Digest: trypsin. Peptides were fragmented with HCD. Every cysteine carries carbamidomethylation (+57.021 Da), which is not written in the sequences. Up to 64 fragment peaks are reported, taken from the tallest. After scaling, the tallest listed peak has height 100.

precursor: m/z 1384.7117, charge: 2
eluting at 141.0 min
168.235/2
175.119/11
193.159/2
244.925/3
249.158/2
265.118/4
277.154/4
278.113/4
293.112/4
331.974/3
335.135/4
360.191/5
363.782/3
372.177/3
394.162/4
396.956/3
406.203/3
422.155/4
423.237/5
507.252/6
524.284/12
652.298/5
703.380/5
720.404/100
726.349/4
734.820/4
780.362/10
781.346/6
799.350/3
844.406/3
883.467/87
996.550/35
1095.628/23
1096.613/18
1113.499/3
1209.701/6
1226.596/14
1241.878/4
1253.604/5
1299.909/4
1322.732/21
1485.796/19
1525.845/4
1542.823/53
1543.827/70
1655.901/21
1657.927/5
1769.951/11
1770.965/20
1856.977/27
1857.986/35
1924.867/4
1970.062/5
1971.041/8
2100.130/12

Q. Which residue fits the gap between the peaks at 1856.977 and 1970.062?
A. Gap 113.085: leucine or isoleucine (L/I), residue mass 113.084.

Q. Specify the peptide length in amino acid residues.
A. 23 residues.

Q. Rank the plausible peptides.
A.
  LYTYEELSNLGYNIVIYPVTTFR: confident

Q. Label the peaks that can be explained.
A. 720.40 y(6); 883.47 y(7); 1543.83 y(13) iso1; 1542.82 y(13); 996.55 y(8); 1857.99 y(16) iso1; 1856.98 y(16); 1095.63 y(9); 1322.73 y(11); 1655.90 y(14); 1770.97 y(15) iso1; 1485.80 y(12); 1226.60 b(10); 524.28 y(4); 175.12 y(1); 1769.95 y(15); 781.35 b(6)-H2O; 507.25 y(4)-NH3; 703.38 y(6)-NH3; 652.30 b(5)-H2O; 423.24 y(3); 1970.06 y(17); 360.19 b(3)-H2O; 265.12 int YT; 335.14 int GYN; 422.16 int YEE; 278.11 int YN; 293.11 int YE; 394.16 int TYE; 277.15 b(2); 799.35 b(6); 1113.50 b(9); 406.20 y(3)-NH3; 372.18 int EEL; 249.16 a(2)

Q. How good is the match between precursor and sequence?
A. Referenced to the computed m/z of 1384.7127, the error is -0.7 ppm.

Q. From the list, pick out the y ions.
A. y1, y3, y4, y6, y7, y8, y9, y11, y12, y13, y14, y15, y16 and y17.

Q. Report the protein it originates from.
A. Methylisocitrate lyase (B9G79_06765, A0A1Z3N732, Bdellovibrio bacteriovorus), residues 223 to 245.

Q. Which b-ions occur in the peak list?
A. b2, b6, b9 and b10.